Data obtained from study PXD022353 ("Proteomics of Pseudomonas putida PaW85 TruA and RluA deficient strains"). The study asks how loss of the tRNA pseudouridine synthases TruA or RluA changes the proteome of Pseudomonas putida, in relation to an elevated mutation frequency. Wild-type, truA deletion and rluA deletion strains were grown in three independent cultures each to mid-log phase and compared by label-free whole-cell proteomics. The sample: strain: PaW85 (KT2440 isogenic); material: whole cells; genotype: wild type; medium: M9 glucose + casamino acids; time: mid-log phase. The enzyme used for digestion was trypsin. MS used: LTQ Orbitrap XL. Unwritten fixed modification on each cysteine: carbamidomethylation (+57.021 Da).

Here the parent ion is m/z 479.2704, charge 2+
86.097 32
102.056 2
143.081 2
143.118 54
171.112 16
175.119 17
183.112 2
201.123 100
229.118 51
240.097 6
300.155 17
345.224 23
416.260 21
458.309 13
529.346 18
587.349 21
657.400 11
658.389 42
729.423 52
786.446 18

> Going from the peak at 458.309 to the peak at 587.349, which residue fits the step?
A gap of 129.040 fits glutamate (E), residue mass 129.043.

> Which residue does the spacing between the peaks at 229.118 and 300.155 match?
A difference of 71.037 is observed; it matches alanine (A), residue mass 71.037.

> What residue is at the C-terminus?
Arginine, symbol R.

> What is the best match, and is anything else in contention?
DLAAELAVR
Probability: 0.99
Not ruled out: none in contention

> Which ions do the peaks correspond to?
175.119 -> y1, 345.224 -> y3, 458.309 -> y4, 587.349 -> y5, 658.389 -> y6, 729.423 -> y7, 229.118 -> b2, 300.155 -> b3, 201.123 -> a2, 143.081 -> int AA, 143.118 -> int AV-CO, 171.112 -> int AV, 86.097 -> immonium L/I, 102.056 -> immonium E

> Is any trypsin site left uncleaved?
None present.

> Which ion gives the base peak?
That's a2 at m/z 201.123, in other words the first 2 residues (DL), charge 1+, minus CO.

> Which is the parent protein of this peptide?
Transcription termination/antitermination protein NusA (nusA, Q88DV6), residues 445 to 453.